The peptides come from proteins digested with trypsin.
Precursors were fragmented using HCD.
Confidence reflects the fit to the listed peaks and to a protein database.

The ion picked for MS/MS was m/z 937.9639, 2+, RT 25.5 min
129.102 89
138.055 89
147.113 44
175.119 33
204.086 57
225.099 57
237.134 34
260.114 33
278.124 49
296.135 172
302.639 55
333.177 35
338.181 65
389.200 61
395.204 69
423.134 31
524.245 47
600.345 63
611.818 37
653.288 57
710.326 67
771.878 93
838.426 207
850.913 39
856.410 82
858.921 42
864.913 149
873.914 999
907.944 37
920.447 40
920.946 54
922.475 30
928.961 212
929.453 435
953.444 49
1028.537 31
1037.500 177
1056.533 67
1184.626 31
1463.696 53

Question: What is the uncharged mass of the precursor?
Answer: 1873.913 Da, i.e. (m/z − 1.00728) × 2.

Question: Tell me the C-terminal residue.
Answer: Lysine, symbol K.

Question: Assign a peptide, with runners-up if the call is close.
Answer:
* ASHVEELRDAMFRGEK	very high

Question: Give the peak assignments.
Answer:
129.102: y(1)-H2O
147.113: y(1)
225.099: int. SH
237.134: int. HV
278.124: b(3)-H2O
296.135: b(3)
333.177: y(3)
395.204: b(4)
524.245: b(5)
611.818: y(10)++
653.288: b(6)
771.878: b(13)++
838.426: y(7)
858.921: y(14)++
864.913: b(15)++
922.475: b(8)
928.961: prec-H2O++
929.453: prec-NH3++
953.444: y(8)
1037.500: b(9)
1463.696: y(12)-NH3

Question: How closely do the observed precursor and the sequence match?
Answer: Theoretical m/z = 937.9625, thus error = +1.5 ppm.

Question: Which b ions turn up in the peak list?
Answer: b3, b4, b5, b6, b8, b9, b13 and b15.

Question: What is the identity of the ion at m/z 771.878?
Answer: For m/z 771.878, the assignment is b(13)++: the first 13 residues (ASHVEELRDAMFR), charge 2+.

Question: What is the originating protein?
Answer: Glucose-6-phosphate isomerase (PGI, A7LKP5), residues 66 to 81.